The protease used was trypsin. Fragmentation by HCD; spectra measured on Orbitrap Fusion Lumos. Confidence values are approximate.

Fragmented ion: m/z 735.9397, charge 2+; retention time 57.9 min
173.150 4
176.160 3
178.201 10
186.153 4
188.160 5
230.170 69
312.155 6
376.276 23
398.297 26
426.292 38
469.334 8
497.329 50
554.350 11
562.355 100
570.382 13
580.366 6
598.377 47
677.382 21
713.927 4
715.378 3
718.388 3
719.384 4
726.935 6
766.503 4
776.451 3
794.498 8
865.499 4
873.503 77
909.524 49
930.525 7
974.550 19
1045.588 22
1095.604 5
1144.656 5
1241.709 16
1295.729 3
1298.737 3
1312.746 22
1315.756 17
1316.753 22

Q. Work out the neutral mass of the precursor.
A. 1469.865 Da, which is the difference m/z − 1.00728 multiplied by 2.

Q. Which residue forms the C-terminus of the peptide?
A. Lysine [K].

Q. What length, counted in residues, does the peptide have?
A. Residues: 9.

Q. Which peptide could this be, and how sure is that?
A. (+229.16)-PVATPVDWK(+229.16) (high, 99%)

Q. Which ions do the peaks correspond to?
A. 230.170 tag ion, 312.155 int PVD, 376.276 y(1), 398.297 a(2), 426.292 b(2), 469.334 a(3), 497.329 b(3), 562.355 y(2), 570.382 a(4), 580.366 b(4)-H2O, 598.377 b(4), 677.382 y(3), 726.935 parent-H2O^2, 766.503 a(6), 776.451 y(4), 794.498 b(6), 873.503 y(5), 909.524 b(7), 974.550 y(6), 1045.588 y(7), 1095.604 b(8), 1144.656 y(8)

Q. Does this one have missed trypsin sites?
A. There are none.